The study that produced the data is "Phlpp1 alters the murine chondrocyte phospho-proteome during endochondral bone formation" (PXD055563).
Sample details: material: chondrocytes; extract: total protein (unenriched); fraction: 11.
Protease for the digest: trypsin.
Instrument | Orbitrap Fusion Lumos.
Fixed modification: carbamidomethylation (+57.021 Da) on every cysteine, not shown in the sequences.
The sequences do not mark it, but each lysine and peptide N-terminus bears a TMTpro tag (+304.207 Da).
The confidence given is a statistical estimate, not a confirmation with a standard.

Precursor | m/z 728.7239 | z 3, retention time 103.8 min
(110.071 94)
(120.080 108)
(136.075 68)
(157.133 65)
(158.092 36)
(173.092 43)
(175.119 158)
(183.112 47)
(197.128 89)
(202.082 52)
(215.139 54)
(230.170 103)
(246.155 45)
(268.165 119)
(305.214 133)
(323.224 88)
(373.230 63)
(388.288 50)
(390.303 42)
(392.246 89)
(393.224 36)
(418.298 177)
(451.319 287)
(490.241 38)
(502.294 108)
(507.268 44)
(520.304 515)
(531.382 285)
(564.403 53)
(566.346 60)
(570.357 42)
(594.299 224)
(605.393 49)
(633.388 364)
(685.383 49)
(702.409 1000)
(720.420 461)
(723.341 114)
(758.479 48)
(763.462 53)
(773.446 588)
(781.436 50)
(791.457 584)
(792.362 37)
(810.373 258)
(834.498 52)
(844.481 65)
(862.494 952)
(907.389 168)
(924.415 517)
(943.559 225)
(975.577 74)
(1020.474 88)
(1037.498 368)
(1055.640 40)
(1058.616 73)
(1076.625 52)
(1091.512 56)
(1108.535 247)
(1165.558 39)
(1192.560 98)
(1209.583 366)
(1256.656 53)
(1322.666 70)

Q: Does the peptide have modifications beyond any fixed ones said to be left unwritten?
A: The answer is no.

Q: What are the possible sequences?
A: SQLSAAITALNSESNFAR
How sure: 0.99
Competing matches: none found

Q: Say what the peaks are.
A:
  120.080 imm. F
  158.092 y1-NH3+
  173.092 internal-TA
  175.119 y1+
  197.128 internal-IT-H2O
  202.082 internal-NS
  215.139 internal-IT
  246.155 y2+
  305.214 tag ion
  392.246 b1+
  393.224 y3+
  490.241 y4-NH3+
  502.294 b2-H2O+
  507.268 y4+
  520.304 b2+
  594.299 y5+
  605.393 a3+
  633.388 b3+
  702.409 b4-H2O+
  720.420 b4+
  723.341 y6+
  763.462 a5+
  773.446 b5-H2O+
  791.457 b5+
  792.362 y7-H2O+
  810.373 y7+
  834.498 a6+
  844.481 b6-H2O+
  862.494 b6+
  907.389 y8-NH3+
  924.415 y8+
  975.577 b7+
  1020.474 y9-NH3+
  1037.498 y9+
  1058.616 b8-H2O+
  1076.625 b8+
  1091.512 y10-NH3+
  1108.535 y10+
  1192.560 y11-NH3+
  1209.583 y11+
  1322.666 y12+

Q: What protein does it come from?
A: Citrate synthase, mitochondrial (Cs, Q9CZU6), residues 166 to 183.

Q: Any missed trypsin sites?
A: It has none.

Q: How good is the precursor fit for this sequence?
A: m/z calculated: 728.7242. Resulting error: -0.4 ppm.